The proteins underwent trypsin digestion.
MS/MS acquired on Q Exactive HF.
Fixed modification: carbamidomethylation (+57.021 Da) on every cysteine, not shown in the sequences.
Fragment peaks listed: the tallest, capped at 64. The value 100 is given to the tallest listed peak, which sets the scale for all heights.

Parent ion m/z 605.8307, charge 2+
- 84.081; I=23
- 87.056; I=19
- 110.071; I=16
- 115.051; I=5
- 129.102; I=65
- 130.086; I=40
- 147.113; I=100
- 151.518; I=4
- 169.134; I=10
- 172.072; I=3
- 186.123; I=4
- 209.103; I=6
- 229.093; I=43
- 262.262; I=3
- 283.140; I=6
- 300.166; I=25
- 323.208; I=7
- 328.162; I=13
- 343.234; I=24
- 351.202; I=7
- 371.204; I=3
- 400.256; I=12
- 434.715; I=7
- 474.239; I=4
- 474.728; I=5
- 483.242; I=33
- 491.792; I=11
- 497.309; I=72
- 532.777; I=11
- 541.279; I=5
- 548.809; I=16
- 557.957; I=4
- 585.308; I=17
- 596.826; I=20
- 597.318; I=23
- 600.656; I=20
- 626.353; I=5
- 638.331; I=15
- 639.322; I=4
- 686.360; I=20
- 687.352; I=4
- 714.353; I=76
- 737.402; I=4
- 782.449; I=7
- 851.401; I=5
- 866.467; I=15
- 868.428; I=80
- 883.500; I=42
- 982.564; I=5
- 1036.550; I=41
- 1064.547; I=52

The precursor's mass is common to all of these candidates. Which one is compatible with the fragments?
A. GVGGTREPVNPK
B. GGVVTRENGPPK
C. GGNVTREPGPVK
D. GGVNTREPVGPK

Choice C, GGNVTREPGPVK. Match counts for b and y ions: 3 for A, 5 for B, 20 for C and 13 for D.

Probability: 99%
Annotated peaks:
- K-NH3 immonium, 84.08
- a2, 87.06
- b2, 115.05
- y1-H2O, 129.10
- y1-NH3, 130.09
- y1, 147.11
- int GN, 172.07
- b3, 229.09
- a4, 300.17
- b4, 328.16
- y3, 343.23
- int PGPV, 351.20
- y4, 400.26
- b9(2+), 434.72
- b10-H2O(2+), 474.24
- b10-NH3(2+), 474.73
- b10(2+), 483.24
- y9(2+), 491.79
- y5, 497.31
- b11(2+), 532.78
- y10(2+), 548.81
- b6, 585.31
- precursor-H2O(2+), 596.83
- precursor-NH3(2+), 597.32
- y6, 626.35
- a7, 686.36
- b7, 714.35
- y7, 782.45
- b9-NH3, 851.40
- y8-NH3, 866.47
- b9, 868.43
- y8, 883.50
- y9, 982.56
- a11, 1036.55
- b11, 1064.55